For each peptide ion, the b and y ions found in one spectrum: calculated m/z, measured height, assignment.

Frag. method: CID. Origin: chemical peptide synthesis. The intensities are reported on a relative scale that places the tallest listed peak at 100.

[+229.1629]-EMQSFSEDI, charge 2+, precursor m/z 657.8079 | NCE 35
(247.129, 20.0) "y2"
(359.213, 3.0) "b1"
(376.171, 5.0) "y3"
(463.203, 27.0) "y4"
(490.253, 8.0) "b2"
(610.272, 10.0) "y5"
(618.312, 36.0) "b3"
(697.304, 13.0) "y6"
(705.344, 19.0) "b4"
(825.362, 4.0) "y7"
(852.412, 100.0) "b5"
(939.444, 25.0) "b6"
(956.403, 2.0) "y8"
(1068.487, 41.0) "b7"
(1183.514, 34.0) "b8"

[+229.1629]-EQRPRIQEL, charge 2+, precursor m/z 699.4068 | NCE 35
(359.213, 8.0) "b1"
(448.767, 4.0) "b5^2"
(487.271, 2.0) "b2"
(505.309, 1.0) "b6^2"
(520.304, 23.0) "y8^2"
(569.338, 6.0) "b7^2"
(633.859, 46.0) "b8^2"
(643.372, 100.0) "b3"
(755.441, 16.0) "y6"
(1039.601, 5.0) "y8"

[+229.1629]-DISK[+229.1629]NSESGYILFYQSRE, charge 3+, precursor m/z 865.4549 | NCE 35
(345.197, 23.0) "b1"
(391.194, 4.0) "y3"
(451.789, 5.0) "b4^2"
(458.281, 8.0) "b2"
(508.811, 9.0) "b5^2"
(519.252, 9.0) "y4"
(545.313, 4.0) "b3"
(552.327, 14.0) "b6^2"
(616.848, 48.0) "b7^2"
(638.322, 1.0) "y10^2"
(660.364, 23.0) "b8^2"
(682.315, 27.0) "y5"
(688.875, 38.0) "b9^2"
(746.359, 2.0) "y12^2"
(770.406, 81.0) "b10^2"
(826.948, 100.0) "b11^2"
(829.384, 50.0) "y6"
(846.897, 6.0) "y14^2"
(883.490, 70.0) "b12^2"
(902.571, 2.0) "b4"
(942.468, 53.0) "y7"
(957.025, 20.0) "b13^2"
(1016.614, 3.0) "b5"
(1025.526, 11.0) "y15^2"
(1038.556, 14.0) "b14^2"
(1055.552, 27.0) "y8"
(1069.042, 28.0) "y16^2"
(1102.586, 10.0) "b15^2"
(1103.646, 4.0) "b6"
(1125.584, 46.0) "y17^2"
(1146.102, 5.0) "b16^2"
(1218.615, 68.0) "y9"
(1232.689, 3.0) "b7"
(1275.637, 14.0) "y10"
(1319.721, 1.0) "b8"
(1362.669, 27.0) "y11"
(1376.742, 2.0) "b9"
(1491.711, 5.0) "y12"
(1539.806, 3.0) "b10"
(1578.743, 5.0) "y13"
(1652.890, 1.0) "b11"
(1692.786, 4.0) "y14"

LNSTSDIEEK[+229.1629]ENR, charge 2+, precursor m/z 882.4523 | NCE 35
(289.162, 11.0) "y2"
(315.166, 1.0) "b3"
(418.204, 3.0) "y3"
(517.277, 4.0) "y6^2"
(573.819, 100.0) "y7^2"
(618.273, 6.0) "b6"
(631.333, 4.0) "y8^2"
(673.854, 2.0) "b10^2"
(674.849, 6.0) "y9^2"
(725.373, 12.0) "y10^2"
(731.357, 3.0) "b7"
(738.375, 2.0) "b11^2"
(768.889, 37.0) "y11^2"
(775.462, 35.0) "y4"
(795.396, 7.0) "b12^2"
(825.910, 12.0) "y12^2"
(860.400, 38.0) "b8"
(904.505, 17.0) "y5"
(989.442, 5.0) "b9"
(1033.548, 13.0) "y6"
(1146.632, 18.0) "y7"
(1261.659, 5.0) "y8"
(1346.700, 4.0) "b10"
(1348.691, 7.0) "y9"
(1449.738, 1.0) "y10"
(1475.743, 13.0) "b11"
(1536.770, 3.0) "y11"
(1589.786, 8.0) "b12"

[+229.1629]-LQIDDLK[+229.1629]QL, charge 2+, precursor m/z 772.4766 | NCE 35
(343.254, 21.0) "b1"
(471.313, 33.0) "b2"
(584.397, 12.0) "b3"
(601.353, 2.0) "y8^2"
(617.418, 17.0) "y3"
(642.900, 43.0) "b7^2"
(699.424, 68.0) "b4"
(706.929, 51.0) "b8^2"
(730.502, 91.0) "y4"
(814.451, 100.0) "b5"
(845.529, 59.0) "y5"
(927.535, 11.0) "b6"
(960.556, 28.0) "y6"
(1073.640, 21.0) "y7"
(1201.699, 23.0) "y8"
(1284.793, 2.0) "b7"

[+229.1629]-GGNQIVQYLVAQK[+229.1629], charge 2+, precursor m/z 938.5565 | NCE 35
(344.213, 2.0) "b2"
(539.827, 100.0) "y7^2"
(575.371, 2.0) "y3"
(586.315, 2.0) "b4"
(674.440, 2.0) "y4"
(699.399, 2.0) "b5"
(709.932, 2.0) "y10^2"
(787.524, 1.0) "y5"
(798.467, 2.0) "b6"
(950.587, 1.0) "y6"
(1089.589, 1.0) "b8"
(1177.714, 1.0) "y8"
(1202.673, 1.0) "b9"